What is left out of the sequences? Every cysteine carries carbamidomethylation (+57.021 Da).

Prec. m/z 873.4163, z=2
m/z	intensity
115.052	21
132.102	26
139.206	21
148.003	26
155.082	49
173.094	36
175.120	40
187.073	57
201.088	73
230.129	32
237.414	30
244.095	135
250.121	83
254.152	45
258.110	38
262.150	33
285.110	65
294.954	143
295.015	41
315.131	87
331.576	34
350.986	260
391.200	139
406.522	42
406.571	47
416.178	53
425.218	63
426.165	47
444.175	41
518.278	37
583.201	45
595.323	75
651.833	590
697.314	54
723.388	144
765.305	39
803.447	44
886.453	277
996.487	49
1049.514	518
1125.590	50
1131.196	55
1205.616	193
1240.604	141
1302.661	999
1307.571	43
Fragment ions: GG internal (115.05), PG internal (155.08), a2 (173.09), y1 (175.12), EG internal (187.07), b2 (201.09), EGG internal (244.10), PGV internal (254.15), b3 (258.11), y2 (262.15), b4 (315.13), a5 (416.18), y3 (425.22), b5-H2O (426.17), b5 (444.18), y5 (595.32), y11++ (651.83), b8 (697.31), y6 (723.39), y7 (886.45), y8 (1049.51), y10 (1205.62), y11 (1302.66)
Peptide call: AEGGEPGVYYQGLYSR
Chance of being right: 0.99
Close rivals: none in contention
PTMs: none
Chemical formula: C78H112N20O26
Calculated monoisotopic mass: 1744.8057 Da
Matched intensity: 71%
Species: Homo sapiens
Stretches of unproven order: A1-E2, G7-V8, G12-L13

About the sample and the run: The sample was prepared from Homo sapiens. The fragments were produced by HCD.